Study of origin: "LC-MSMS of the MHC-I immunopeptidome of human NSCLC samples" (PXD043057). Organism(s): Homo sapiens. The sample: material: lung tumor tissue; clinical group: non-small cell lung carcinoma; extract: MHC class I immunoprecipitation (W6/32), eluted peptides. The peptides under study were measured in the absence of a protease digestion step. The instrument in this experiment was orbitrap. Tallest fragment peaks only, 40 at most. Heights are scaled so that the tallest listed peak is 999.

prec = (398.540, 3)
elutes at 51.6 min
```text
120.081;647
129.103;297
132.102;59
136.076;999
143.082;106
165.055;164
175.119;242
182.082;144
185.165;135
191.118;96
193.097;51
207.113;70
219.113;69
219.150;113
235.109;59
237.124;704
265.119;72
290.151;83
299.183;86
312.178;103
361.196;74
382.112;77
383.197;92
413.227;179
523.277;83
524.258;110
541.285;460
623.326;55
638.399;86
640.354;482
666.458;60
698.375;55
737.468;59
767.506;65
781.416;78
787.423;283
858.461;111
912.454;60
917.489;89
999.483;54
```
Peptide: TYAAFVQTHR - confident
Modifications: none | Molecular formula: C54H80N16O15 | Monoisotopic mass: 1192.5989 Da | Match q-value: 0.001 | Observed mass: 1192.598 Da | Order not shown by the fragments: T1-Y2
Labelled peaks: 175.119 y1+, 312.178 y2+, 413.227 y3+, 541.285 y4+, 640.354 y5+, 787.423 y6+, 858.461 y7+, 265.119 b2+, 523.277 y4-H2O+, 524.258 y4-NH3+, 623.326 y5-NH3+, 237.124 a2+, 143.082 internal-AA, 191.118 internal-AF-CO, 207.113 internal-YA-CO, 219.113 internal-AF, 235.109 internal-YA, 290.151 internal-AAF, 120.081 imm(F), 136.076 imm(Y)